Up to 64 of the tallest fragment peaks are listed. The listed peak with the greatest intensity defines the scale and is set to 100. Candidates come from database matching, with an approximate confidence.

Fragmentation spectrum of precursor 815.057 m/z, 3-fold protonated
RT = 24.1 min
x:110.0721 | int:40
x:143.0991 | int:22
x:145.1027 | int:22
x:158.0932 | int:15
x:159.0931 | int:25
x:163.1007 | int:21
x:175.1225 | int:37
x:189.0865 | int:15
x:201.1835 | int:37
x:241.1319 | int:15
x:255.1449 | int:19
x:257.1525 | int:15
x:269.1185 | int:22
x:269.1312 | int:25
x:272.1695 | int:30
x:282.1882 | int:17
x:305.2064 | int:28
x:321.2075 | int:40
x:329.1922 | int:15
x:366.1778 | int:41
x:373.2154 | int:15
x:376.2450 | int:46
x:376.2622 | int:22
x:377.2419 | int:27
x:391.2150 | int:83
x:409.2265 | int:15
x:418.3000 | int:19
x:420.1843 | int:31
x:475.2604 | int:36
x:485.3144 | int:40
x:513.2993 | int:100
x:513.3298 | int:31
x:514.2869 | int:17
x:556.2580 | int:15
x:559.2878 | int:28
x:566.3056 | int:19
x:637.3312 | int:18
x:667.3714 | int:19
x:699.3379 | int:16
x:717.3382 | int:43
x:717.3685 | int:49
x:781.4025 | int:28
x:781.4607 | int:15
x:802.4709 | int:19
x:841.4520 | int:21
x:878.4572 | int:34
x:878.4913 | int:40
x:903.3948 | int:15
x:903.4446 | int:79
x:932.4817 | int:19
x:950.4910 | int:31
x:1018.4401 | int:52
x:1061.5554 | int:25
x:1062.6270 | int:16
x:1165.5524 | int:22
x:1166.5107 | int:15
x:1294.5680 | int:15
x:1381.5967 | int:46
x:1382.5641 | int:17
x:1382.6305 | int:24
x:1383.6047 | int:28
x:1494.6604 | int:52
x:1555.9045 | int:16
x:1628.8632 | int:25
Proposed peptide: (+304.21)-AHPGNPAISEFDWGTGETPR, 0.99
Modified residues: an iTRAQ 8-plex tag on the N-terminus | Elemental formula: C101[13C]7H159N30[15N]O34 | Calculated mass: 2442.1871 Da | Intensity explained: 51% | Cleavages seen: 14 of 19 | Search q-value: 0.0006 | Protein match: MBD domain-containing protein (Ahy_A07g037392, A0A445CIM7) | Position in protein: 123-142 | Neutral mass: 2442.149 Da
Fragment matches:
272.17  y2+ +PR
373.22  y3+ +T
559.29  y5+ +GE
717.34  y7+ +GT
903.44  y8+ +W
1018.44  y9+ +D
1294.57  y11+ +EF
1381.60  y12+ +S
1494.66  y13+ +I
376.25  b1+ +(+304.21)-A
513.30  b2+ +H
257.15  b2++
667.37  b4+ +PG
391.22  b5++ +N
878.49  b6+ +P
475.26  b7++ +A
158.09  y1-NH3+
255.14  y2-NH3+
699.34  y7-H2O+
932.48  b7-NH3+
566.31  b9-H2O++
485.31  a2+
366.18  internal PGNP
110.07  immonium H
159.09  immonium W

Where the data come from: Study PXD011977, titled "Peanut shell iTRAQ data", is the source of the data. The specimen is from Arachis hypogaea. Experimental condition: run type: fraction series; material: shell; extract: high-pH reversed-phase peptide fraction; itraq channels: mixed treatment conditions. The protein sample was treated with trypsin for digestion. Acquisition instrument: TripleTOF 5600.